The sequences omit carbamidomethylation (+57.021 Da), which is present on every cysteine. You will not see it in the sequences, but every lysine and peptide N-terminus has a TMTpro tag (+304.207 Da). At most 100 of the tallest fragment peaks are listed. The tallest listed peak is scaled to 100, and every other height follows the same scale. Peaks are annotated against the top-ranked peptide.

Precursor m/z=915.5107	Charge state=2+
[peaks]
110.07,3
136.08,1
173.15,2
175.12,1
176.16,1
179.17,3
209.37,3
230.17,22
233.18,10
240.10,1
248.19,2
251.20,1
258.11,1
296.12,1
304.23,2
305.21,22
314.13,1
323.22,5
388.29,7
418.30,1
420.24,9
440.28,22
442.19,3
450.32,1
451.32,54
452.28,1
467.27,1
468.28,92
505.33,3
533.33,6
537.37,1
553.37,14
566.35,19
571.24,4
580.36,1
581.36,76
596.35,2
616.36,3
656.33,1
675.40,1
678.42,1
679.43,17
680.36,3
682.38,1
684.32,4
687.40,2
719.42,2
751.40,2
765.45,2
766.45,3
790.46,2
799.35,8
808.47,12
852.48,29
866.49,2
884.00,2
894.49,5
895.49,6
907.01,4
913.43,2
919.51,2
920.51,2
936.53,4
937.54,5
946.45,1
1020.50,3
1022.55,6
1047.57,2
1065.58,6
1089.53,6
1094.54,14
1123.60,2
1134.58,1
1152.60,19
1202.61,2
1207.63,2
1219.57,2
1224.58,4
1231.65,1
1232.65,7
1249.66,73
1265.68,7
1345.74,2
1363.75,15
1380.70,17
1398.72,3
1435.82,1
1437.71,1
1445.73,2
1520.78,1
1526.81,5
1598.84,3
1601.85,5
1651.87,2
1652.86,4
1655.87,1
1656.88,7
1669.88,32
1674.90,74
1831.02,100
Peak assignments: b1 (468.28) | b2 (581.36) | y8 (1249.66) | y1 (451.32) | intact tag (305.21) | a1 (440.28) | y2 (566.35) | y7 (1152.60) | y3 (679.43) | a2 (553.37) | y4 (808.47) | b6 (1022.55) | y6 (1065.58) | b5 (894.49) | int PSEQEL (684.32) | int PSEQE (571.24) | y5 (936.53) | int PSEQ (442.19) | b4 (765.45) | y5-NH3 isotope (920.51) | y4-H2O (790.46) | y6-H2O (1047.57) | y5-NH3 (919.51) | a5 (866.49) | int PSE-H2O (296.12) | b3 (678.42) | int PSE (314.13) | int EQ (258.11) | Y immonium (136.08) | y8-H2O (1231.65) | int EQ-H2O (240.10)
Proposed peptides:
1. YLPSEQELDK | 99%
Modifications: only the fixed ones
Backbone bonds with an ion: 9 of 9
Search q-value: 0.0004
Order not fixed by the main ion series: none

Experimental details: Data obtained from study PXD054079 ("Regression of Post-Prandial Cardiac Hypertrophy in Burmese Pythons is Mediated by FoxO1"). organism=Python bivittatus. The sample: material: heart ventricle tissue; mixed: pooled feeding timepoints (TMT multiplex). Cleaved with trypsin. For these measurements the instrument was Q Exactive HF-X. Fragment m/z values are singly charged equivalents where a charge could be assigned, and as recorded otherwise.